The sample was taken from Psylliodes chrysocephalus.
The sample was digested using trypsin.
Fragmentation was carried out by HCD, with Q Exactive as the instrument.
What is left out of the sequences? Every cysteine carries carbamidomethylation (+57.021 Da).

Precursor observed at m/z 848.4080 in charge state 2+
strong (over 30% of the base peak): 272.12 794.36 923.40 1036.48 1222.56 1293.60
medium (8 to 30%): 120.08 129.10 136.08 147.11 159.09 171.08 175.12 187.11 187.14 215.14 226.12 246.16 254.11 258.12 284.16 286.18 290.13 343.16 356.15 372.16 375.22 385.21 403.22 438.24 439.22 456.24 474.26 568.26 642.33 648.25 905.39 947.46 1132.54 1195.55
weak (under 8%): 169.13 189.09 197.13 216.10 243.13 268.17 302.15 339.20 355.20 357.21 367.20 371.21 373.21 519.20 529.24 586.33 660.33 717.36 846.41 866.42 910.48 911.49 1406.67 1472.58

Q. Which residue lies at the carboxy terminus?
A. Lysine, K.

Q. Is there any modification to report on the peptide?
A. No reportable modification.

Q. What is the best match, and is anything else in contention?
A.
- TSTIAWLEPEEYEK - 99%

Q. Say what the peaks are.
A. {"129.10": "y1-H2O", "136.08": "Imm-Y", "147.11": "y1", "159.09": "Imm-W", "171.08": "b2-H2O", "187.14": "int TI-CO", "189.09": "b2", "197.13": "int TI-H2O", "215.14": "int TI", "243.13": "int LE", "268.17": "int TIA-H2O", "272.12": "b3-H2O", "286.18": "int TIA", "290.13": "b3", "356.15": "int EPE", "371.21": "int IAW", "373.21": "int STIA", "375.22": "a4", "385.21": "b4-H2O", "403.22": "b4", "439.22": "y3", "456.24": "b5-H2O", "474.26": "b5", "519.20": "int PEEY", "568.26": "y4", "642.33": "b6-H2O", "648.25": "int PEEYE", "660.33": "b6", "794.36": "y6", "905.39": "y7-H2O", "923.40": "y7", "1036.48": "y8", "1222.56": "y9", "1293.60": "y10", "1406.67": "y11"}